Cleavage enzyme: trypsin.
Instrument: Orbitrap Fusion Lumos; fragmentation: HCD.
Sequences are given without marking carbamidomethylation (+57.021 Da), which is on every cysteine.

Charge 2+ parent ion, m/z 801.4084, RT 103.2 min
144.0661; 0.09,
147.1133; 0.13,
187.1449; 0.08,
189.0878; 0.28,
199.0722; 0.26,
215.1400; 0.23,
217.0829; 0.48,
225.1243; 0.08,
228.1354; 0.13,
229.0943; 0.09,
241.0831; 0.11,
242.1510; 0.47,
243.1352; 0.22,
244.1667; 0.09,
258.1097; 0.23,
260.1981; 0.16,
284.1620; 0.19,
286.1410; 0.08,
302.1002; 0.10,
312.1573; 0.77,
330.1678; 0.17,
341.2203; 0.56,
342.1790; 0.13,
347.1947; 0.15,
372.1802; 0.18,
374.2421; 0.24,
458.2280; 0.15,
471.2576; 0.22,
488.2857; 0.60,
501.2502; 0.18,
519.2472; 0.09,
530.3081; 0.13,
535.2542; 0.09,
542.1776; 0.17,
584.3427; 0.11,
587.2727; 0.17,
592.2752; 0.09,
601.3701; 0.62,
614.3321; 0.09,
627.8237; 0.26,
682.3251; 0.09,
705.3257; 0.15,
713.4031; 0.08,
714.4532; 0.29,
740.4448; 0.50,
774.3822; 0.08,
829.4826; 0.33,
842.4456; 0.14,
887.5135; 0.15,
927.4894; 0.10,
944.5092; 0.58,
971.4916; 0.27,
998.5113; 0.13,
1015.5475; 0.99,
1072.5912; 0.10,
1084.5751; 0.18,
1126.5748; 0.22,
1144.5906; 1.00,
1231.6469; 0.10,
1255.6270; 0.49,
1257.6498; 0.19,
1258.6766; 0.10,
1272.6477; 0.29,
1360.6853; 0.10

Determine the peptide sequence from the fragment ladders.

Precursor: m/z 801.4084; charge: 2+; neutral mass: 1600.802 Da.

From the C-terminus, the y series, with water plus one proton (19.018) as its origin:
y1 147.1133: +128.0955 = K
y2 260.1981: +113.0848 = L/I
y3 374.2421: +114.0440 = N
y4 488.2857: +114.0436 = N
y5 601.3701: +113.0844 = L/I
y6 714.4532: +113.0831 = L/I
y7 829.4826: +115.0294 = D
y8 944.5092: +115.0266 = perhaps D
y9 1015.5475: +71.0383 = A
y10 1144.5906: +129.0431 = E
y11 1272.6477: +128.0571 = Q
Remainder from the last y ion to MH+: 329.16 = a gap, left open

b series read N-terminus first; origin at a proton (1.007):
b2 217.0829: +216.0756 = a gap that could be D + T, or E + S
b3 330.1678: +113.0849 = L/I
b4 458.2280: +128.0602 = Q
b5 587.2727: +129.0447 = E

That gives {216.0756}LQEA{115.0266}DLLNNLK; these steps do not settle the rest. Mass does not tell L from I, so L stands for either.

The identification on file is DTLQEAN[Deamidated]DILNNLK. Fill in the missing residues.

216.0756: DT, 216.075 by calculation
115.0266: N[Deamidated], 115.027 by calculation
Its calculated mass is 1600.794 Da, and the precursor gives 1600.802.

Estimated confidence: near certain
Explained peaks: 147.1133 is y1 | 187.1449 is int(TL-CO) | 189.0878 is a2 | 199.0722 is b2-H2O | 215.1400 is int(TL) | 217.0829 is b2 | 228.1354 is int(LN) | 229.0943 is int(NN) | 242.1510 is int(LQ) | 258.1097 is int(QE) | 260.1981 is y2 | 302.1002 is int(AN[Deamidated]D) | 312.1573 is b3-H2O | 330.1678 is b3 | 341.2203 is int(ILN) | 342.1790 is int(LNN) | 374.2421 is y3 | 458.2280 is b4 | 471.2576 is y4-NH3 | 488.2857 is y4 | 584.3427 is y5-NH3 | 587.2727 is b5 | 601.3701 is y5 | 627.8237 is y11-H2O^2 | 714.4532 is y6 | 829.4826 is y7 | 927.4894 is y8-NH3 | 944.5092 is y8 | 1015.5475 is y9 | 1126.5748 is y10-H2O | 1144.5906 is y10 | 1255.6270 is y11-NH3 | 1272.6477 is y11